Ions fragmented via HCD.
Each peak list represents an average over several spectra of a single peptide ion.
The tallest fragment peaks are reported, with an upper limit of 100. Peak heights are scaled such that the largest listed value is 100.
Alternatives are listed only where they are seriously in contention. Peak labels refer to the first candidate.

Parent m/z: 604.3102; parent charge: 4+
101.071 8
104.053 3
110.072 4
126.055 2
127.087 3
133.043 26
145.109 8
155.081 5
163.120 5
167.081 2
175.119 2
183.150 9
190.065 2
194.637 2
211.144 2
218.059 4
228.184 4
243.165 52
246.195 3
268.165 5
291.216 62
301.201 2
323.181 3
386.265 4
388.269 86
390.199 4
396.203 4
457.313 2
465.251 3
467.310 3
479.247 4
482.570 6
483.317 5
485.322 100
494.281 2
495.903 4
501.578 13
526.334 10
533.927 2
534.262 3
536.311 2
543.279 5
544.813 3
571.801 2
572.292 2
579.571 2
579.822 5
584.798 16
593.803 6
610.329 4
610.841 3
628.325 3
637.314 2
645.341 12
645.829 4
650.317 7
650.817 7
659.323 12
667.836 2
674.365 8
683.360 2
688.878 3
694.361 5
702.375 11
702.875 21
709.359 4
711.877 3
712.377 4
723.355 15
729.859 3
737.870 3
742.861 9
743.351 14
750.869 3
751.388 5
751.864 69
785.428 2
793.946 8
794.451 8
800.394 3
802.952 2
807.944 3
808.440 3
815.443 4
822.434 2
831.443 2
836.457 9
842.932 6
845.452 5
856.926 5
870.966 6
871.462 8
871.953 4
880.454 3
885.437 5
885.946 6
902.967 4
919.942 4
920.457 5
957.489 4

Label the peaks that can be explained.
291.216 (y1 +K[iTRAQ4plex]), 388.269 (y2 +P), 194.637 (y2^2), 485.322 (y3 +P), 243.165 (y3^2), 645.341 (y4 +C[Carbamidomethyl]), 323.181 (y4^2), 702.375 (y5 +G), 815.443 (y6 +L), 457.313 (b2 +[iTRAQ4plex]-RR), 957.489 (b6), 479.247 (b6^2), 543.279 (b7^2 +Q), 593.803 (b8^2 +T), 396.203 (b8^3), 659.323 (b9^2 +M), 723.355 (b10^2 +Q), 482.570 (b10^3), 751.864 (b11^2 +G), 501.578 (b11^3), 800.394 (b12^2 +P), 533.927 (b12^3), 856.926 (b13^2 +L), 885.437 (b14^2 +G), 467.310 (y3-H2O), 628.325 (y4-NH3), 526.334 (b3-H3PO4), 494.281 (b7-H3PO4^2), 544.813 (b8-H3PO4^2), 584.798 (b8-H2O^2), 610.329 (b9-H3PO4^2), 650.317 (b9-H2O^2), 650.817 (b9-NH3^2), 674.365 (b10-H3PO4^2), 702.875 (b11-H3PO4^2), 742.861 (b11-H2O^2), 743.351 (b11-NH3^2), 751.388 (b12-H3PO4^2), 807.944 (b13-H3PO4^2), 836.457 (b14-H3PO4^2), 579.822 (p-H3PO4^4), 127.087 (internal-GP-CO), 155.081 (internal-GP), 183.150 (internal-PL-CO), 190.065 (internal-GC[Carbamidomethyl]-CO), 211.144 (internal-PL), 218.059 (internal-GC[Carbamidomethyl]), 268.165 (internal-GPL), 101.071 (Imm-Q), 104.053 (Imm-M), 110.072 (Imm-H), 133.043 (Imm-C(cam)), 145.109 (intact tag), 610.841 (b9-H3PO4^2 isotope), 808.440 (b13-H3PO4^2 isotope), 885.946 (b14^2 isotope)

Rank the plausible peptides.
[iTRAQ4plex]-RRS[Phospho]PHVQTMQGPLGC[Carbamidomethyl]PPK[iTRAQ4plex]
Confidence: 0.99
Lower-ranked matches: none found

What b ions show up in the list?
b2, b6, b7, b8, b9, b10, b11, b12, b13 and b14.

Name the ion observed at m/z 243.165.
The peak at m/z 243.165 belongs to y3^2, i.e. the last 3 residues (PPK), charge 2+.

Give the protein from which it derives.
Plectin (Plec, Q9QXS1), residues 112 to 129.